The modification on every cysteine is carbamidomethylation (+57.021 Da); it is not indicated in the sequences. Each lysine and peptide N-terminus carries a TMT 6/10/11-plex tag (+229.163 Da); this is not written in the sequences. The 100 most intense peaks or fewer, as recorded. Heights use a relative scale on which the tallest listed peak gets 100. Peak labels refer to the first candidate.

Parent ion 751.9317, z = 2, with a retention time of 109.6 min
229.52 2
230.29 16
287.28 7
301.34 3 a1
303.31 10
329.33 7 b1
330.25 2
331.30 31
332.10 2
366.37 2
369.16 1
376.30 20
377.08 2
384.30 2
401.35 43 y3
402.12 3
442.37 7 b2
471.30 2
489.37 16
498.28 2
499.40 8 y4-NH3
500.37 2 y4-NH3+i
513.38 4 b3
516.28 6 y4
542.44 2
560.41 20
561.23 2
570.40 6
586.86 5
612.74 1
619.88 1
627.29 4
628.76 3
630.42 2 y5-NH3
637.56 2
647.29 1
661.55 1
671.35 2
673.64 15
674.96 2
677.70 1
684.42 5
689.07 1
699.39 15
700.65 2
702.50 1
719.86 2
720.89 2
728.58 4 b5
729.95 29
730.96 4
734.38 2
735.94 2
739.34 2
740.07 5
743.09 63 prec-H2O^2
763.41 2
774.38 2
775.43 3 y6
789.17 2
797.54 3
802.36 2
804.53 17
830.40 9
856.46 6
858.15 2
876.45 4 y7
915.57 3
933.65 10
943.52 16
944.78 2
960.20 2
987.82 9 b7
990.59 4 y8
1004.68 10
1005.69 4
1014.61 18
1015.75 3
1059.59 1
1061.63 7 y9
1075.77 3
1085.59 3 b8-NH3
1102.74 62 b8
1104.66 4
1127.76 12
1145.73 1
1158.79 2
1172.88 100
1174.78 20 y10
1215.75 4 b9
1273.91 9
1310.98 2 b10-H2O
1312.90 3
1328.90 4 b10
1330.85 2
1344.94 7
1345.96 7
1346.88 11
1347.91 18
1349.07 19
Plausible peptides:
1) VLANTQMN(deam)LLR | confident
PTMs: deamidation on N8
Chemical formula: C62[13C]4H116N17[15N]O19S
Theoretical neutral mass: 1501.8489 Da
Precursor mass error: -0.1 ppm
Share of listed intensity explained: 32%
Bonds covered: 9 of 10
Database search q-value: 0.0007
Species: Paratrimastix pyriformis
Neutral mass: 1501.849 Da
Residues whose order the peaks leave open: Q6-M7

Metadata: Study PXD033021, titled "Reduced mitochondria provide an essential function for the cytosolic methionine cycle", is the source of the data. The analysed material came from Paratrimastix pyriformis. Experimental condition: material: cells; tmt channels: differential centrifugation subcellular fractions (LOPIT). Proteolysis: trypsin. MS instrument: Orbitrap Fusion | fragmentation: CID. Fragment masses are of low resolution, good to about 0.5 m/z.